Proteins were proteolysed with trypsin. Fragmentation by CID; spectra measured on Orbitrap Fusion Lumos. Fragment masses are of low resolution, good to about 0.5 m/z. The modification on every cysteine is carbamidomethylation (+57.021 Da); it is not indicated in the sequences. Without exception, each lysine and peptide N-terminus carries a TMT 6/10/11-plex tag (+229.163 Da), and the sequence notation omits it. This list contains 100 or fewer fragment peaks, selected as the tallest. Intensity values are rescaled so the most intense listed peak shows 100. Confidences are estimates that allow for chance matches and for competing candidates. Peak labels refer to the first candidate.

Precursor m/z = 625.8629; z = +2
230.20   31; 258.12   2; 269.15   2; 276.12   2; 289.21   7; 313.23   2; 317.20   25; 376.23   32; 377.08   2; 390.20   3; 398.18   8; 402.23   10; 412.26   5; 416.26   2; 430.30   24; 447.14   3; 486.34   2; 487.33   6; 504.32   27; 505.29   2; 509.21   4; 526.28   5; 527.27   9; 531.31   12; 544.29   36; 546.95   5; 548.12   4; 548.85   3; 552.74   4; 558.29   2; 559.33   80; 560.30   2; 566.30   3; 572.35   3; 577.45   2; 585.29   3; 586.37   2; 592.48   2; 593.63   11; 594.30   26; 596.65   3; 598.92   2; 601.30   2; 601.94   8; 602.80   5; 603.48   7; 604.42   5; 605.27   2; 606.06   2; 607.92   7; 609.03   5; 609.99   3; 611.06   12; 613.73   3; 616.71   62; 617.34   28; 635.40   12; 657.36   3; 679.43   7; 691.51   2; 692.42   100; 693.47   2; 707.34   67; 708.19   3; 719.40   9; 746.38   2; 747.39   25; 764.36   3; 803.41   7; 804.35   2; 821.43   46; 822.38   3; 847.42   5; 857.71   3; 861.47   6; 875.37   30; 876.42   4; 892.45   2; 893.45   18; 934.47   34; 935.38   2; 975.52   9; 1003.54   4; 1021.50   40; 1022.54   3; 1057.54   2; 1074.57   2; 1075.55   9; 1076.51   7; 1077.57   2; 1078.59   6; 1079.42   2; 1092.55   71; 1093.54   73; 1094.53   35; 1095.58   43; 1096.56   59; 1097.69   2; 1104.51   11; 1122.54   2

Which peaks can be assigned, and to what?
y_1 +K: 376.23
y_2 +Q: 504.32
y_3 +M: 635.40
y_4 +G: 692.42
y_5 +E: 821.43
y_6 +L: 934.47
b_1 +S: 317.20
b_2 +L: 430.30
b_3 +E: 559.33
b_5 +GM: 747.39
b_6 +Q: 875.37
y_2-H2O: 486.34
y_2-NH3: 487.33
y_5-H2O: 803.41
b_2-H2O: 412.26
a_1: 289.21
a_3: 531.31
a_5: 719.40
a_6: 847.42
a_2 or y_5-H2O++: 402.23
precursor-H2O++: 616.71
y_1 13C: 377.08
y_2 13C: 505.29
b_3 13C: 560.30
y_4 13C: 693.47
y_5 13C: 822.38
b_6 13C: 876.42
y_6 13C: 935.38

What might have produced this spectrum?
SLEGMQK
How sure: very high, 99%

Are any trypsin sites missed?
No missed sites.

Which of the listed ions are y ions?
y1, y2, y3, y4, y5 and y6.

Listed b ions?
b1, b2, b3, b5 and b6.

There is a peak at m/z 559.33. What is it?
m/z: 559.33 | Ion: b_3 | Description: the first 3 residues (SLE), charge 1+